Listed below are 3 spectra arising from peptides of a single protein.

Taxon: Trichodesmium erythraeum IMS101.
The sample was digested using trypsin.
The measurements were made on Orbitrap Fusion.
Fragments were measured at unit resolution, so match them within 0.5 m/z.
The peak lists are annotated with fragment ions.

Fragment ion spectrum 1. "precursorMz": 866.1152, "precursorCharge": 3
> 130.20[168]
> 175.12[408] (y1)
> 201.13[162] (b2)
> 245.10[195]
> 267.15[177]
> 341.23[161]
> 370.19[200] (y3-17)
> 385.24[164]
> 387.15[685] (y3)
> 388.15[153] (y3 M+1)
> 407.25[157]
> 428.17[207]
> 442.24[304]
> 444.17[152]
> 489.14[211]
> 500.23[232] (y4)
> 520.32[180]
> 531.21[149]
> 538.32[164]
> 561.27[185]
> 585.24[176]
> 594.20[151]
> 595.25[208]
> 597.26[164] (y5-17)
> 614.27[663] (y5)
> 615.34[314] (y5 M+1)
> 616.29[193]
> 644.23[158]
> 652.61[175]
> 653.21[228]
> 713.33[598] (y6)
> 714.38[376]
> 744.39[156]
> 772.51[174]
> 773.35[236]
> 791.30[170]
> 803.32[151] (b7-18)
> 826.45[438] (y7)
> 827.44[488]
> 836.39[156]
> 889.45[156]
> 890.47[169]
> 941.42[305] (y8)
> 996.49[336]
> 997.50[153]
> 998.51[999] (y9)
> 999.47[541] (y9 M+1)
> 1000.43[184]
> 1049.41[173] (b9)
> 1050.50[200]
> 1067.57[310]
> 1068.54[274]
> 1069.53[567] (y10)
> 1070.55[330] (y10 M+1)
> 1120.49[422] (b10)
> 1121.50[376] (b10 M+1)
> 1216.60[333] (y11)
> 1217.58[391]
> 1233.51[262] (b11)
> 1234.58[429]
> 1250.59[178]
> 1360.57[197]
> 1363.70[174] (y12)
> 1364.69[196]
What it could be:
- VTETFDKLDAIFFAGDLVNIPDR: 0.99

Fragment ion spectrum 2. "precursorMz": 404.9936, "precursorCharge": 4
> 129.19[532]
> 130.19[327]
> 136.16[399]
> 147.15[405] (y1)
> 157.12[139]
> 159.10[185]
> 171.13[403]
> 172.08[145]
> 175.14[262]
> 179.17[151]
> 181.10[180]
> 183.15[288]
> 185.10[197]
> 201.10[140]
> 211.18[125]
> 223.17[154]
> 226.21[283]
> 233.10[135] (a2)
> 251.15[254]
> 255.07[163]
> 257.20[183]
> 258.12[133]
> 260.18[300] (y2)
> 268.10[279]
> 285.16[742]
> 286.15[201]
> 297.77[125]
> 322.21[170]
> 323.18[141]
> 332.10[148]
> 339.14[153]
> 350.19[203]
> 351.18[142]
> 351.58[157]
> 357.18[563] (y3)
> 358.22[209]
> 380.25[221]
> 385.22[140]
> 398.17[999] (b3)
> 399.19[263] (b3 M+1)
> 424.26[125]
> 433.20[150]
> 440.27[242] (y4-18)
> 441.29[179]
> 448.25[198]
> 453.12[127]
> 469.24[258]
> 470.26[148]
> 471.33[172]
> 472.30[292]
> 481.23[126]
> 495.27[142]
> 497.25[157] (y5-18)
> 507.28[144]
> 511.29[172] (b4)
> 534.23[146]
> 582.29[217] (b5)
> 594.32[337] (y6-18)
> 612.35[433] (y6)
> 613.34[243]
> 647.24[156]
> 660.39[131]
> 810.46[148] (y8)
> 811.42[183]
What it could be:
- IFHLAPKPTPGTPLK: 0.99

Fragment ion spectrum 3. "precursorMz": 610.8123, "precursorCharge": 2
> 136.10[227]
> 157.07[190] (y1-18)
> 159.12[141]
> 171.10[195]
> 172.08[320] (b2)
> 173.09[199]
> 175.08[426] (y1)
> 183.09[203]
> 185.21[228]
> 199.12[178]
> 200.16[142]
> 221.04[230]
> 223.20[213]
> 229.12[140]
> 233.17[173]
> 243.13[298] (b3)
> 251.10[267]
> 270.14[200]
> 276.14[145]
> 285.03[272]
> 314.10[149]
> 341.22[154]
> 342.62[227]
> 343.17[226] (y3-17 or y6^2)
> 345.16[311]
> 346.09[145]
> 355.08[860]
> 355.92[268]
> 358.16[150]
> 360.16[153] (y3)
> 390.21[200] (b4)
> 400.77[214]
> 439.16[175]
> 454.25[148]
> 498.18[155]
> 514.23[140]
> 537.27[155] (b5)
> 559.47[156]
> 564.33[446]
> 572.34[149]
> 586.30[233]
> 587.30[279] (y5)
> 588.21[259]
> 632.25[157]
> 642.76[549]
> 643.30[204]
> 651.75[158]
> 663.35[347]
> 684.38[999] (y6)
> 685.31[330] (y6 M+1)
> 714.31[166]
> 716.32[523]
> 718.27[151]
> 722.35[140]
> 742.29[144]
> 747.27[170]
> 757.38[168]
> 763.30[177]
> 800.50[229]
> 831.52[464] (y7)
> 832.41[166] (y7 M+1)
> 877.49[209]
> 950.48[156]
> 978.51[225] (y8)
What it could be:
- GNAFFPNLQGR: 0.99

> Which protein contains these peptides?
Metallophosphoesterase (Tery_0082, Q11A84).

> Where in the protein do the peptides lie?
IFHLAPKPTPGTPLK (154-168), VTETFDKLDAIFFAGDLVNIPDR (188-210), GNAFFPNLQGR (220-230).

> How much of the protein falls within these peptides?
49 of 597 residues; coverage 8%.